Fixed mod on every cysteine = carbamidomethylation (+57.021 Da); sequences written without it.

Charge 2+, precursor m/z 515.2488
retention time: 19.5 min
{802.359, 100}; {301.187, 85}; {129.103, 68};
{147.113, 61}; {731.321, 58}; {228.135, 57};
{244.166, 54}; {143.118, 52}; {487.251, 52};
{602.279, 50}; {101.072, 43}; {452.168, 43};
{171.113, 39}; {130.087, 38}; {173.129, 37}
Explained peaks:
  147.113 y1 +K
  244.166 y2 +P
  301.187 y3 +G
  487.251 y5 +GE
  602.279 y6 +D
  731.321 y7 +E
  802.359 y8 +A
  228.135 b3 +GAV
  129.103 y1-H2O
  130.087 y1-NH3
  101.072 a2
  143.118 int. AV-CO
  171.113 int. AV
Interpretation: GAVAEDGEGPK (confident, 99%)
Modifications: none
Theoretical neutral mass: 1028.4775 Da
Error: +5.4 ppm
Share of listed intensity explained: 91%
Backbone bonds with an ion: 7 of 10
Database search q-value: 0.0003
Protein match: DNA-(apurinic or apyrimidinic site) endonuclease (APEX1, A0A9L0RWG4)
Location: 122-132
Stretches of unproven order: G1-V3, G7-E8

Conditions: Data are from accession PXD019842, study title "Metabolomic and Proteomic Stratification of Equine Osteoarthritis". Source species: Equus caballus. For digestion, trypsin was used. Which instrument? Q Exactive.